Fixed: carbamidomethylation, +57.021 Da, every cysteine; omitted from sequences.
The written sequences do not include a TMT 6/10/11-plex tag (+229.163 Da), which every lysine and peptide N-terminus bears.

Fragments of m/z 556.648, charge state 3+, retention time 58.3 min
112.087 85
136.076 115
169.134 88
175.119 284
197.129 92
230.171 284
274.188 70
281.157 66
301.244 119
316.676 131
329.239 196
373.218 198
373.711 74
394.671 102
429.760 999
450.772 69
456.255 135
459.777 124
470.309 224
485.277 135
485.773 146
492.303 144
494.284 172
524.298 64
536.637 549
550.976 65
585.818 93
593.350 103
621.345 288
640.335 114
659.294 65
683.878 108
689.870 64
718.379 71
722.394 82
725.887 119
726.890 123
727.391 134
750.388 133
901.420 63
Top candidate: no reliable match

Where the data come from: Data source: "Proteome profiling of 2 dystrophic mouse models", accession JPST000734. The origin of the sample is Mus musculus. Sample conditions: strain: C57BL/6 background; material: tibialis anterior muscle; health: mixed: healthy and Duchenne muscular dystrophy models; multiplexed genotypes: wild type, mdx, mdx52 (3 mice each); fraction: IEF fraction 48. The proteins were cleaved with trypsin. MS2 spectra: HCD, acquired on Q Exactive.